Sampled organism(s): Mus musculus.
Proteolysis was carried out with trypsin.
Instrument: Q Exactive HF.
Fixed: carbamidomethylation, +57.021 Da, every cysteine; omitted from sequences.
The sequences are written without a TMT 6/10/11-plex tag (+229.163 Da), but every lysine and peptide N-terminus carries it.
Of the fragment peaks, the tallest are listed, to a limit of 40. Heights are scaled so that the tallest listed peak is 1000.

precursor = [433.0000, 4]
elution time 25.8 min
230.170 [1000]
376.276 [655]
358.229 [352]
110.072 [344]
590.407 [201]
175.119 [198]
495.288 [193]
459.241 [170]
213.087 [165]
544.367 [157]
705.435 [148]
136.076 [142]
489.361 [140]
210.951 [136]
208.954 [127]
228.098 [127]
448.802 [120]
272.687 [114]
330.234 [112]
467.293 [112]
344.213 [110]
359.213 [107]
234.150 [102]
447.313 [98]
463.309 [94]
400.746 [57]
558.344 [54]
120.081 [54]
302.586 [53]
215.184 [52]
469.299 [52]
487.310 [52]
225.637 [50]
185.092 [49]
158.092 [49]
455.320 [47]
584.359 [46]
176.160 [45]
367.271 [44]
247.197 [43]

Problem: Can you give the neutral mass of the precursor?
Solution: 1727.971 Da, from (m/z − 1.00728) × 4.

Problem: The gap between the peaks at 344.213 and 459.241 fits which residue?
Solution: The residue mass of aspartate (D) is 115.027, which matches the gap of 115.028.

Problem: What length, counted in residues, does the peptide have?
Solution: 9 residues in total.

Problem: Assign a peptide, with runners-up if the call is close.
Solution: NDTSGEYKK
Confidence: secure

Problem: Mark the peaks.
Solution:
  230.170 cleaved tag
  376.276 y_1
  459.241 b_2
  136.076 imm(Y)
  448.802 y_3²⁺
  344.213 b_1
  367.271 y_2²⁺

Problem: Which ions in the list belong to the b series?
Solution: b1 and b2.

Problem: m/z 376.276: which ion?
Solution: That's y_1 at m/z 376.276, in other words the last residue (K), charge 1+.

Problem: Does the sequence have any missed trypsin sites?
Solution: Missed cleavages: 1; C-terminal to K8.